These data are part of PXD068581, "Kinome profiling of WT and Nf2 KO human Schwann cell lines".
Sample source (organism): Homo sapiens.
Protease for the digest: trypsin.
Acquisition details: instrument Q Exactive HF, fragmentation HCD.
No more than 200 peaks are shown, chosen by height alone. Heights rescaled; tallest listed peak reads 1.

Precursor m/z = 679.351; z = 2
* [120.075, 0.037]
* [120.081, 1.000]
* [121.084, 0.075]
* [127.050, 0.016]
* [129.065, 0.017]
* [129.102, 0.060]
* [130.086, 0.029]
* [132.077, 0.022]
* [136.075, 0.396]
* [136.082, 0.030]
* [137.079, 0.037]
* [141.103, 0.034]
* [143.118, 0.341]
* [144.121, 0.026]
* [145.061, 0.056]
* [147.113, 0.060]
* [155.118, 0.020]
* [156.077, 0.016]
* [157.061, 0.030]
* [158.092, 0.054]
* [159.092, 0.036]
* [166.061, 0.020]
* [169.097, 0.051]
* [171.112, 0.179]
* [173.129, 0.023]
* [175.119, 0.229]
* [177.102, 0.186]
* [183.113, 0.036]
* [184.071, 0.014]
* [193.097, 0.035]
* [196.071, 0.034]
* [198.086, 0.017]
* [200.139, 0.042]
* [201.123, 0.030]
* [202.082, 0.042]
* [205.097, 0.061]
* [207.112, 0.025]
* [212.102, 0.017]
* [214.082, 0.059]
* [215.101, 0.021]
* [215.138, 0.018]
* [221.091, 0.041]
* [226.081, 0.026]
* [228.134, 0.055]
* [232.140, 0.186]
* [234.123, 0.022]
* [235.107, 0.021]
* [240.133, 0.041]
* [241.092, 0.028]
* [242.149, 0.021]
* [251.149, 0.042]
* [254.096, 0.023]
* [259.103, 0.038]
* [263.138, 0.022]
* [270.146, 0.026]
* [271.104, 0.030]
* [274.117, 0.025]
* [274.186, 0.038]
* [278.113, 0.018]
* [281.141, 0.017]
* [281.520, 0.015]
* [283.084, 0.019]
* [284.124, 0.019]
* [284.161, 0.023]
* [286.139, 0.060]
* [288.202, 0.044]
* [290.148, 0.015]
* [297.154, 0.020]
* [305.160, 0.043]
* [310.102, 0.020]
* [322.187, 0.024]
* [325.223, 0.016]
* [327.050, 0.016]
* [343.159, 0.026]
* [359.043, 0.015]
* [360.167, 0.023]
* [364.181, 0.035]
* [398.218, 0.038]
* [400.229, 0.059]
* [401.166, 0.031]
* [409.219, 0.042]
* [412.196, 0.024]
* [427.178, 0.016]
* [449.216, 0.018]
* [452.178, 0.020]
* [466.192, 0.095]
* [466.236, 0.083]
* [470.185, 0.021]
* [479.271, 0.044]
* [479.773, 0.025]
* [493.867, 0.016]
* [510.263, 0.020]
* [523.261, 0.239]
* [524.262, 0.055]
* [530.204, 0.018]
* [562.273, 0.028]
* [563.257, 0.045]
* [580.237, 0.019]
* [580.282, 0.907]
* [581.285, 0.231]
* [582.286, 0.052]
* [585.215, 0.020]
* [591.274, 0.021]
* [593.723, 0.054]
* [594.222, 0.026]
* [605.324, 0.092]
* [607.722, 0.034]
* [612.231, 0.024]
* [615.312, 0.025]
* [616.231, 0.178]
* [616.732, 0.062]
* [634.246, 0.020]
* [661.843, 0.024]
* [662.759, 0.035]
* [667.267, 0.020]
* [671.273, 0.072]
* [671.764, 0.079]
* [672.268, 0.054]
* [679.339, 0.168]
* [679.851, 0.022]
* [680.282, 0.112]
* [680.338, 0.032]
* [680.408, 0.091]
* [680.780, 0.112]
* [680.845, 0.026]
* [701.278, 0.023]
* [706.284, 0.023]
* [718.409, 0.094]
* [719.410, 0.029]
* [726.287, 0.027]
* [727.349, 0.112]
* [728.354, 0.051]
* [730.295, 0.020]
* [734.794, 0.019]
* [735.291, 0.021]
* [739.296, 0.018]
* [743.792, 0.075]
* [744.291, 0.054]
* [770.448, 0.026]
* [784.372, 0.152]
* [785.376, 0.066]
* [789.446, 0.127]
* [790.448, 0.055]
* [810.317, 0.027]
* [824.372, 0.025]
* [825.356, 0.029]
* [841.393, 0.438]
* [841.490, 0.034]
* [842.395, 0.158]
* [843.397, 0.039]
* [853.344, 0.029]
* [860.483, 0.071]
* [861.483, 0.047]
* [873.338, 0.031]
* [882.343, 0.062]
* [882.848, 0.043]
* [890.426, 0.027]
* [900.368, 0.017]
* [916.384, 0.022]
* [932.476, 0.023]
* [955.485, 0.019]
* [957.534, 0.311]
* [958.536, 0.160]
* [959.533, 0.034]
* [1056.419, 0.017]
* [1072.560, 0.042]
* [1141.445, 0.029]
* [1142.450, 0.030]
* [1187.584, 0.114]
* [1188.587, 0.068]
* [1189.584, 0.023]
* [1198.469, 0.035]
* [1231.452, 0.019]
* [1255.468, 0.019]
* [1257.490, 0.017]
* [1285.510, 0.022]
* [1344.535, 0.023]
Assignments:
175.119 → y1
288.202 → y2
605.324 → y5
718.409 → y6
789.446 → y7
860.483 → y8
957.534 → y9
479.271 → y9^2+
1072.560 → y10
1187.584 → y11
171.112 → b2
286.139 → b3
401.166 → b4
158.092 → y1-NH3
143.118 → a2
240.133 → int. PAA
284.124 → int. DPA
427.178 → int. VDDP
144.121 → a2 iso1
479.773 → y9^2+ iso1
719.410 → y6 iso1
790.448 → y7 iso1
861.483 → y8 iso1
958.536 → y9 iso1
959.533 → y9 iso2
1188.587 → y11 iso1
1189.584 → y11 iso2
Peptide candidates: {"AVDDPAAITSEIR": "very high, 99%"}
PTMs: none | Elemental formula: C57H96N16O22 | Calculated mass: 1356.6885 Da | Explained intensity: 21% | Backbone bonds with an ion: 9 of 12 | Organism: Homo sapiens | Precursor neutral mass: 1356.687 Da | Termini: one end was not made by the enzyme | Residues the ladder does not order: A1-V2, T9-E11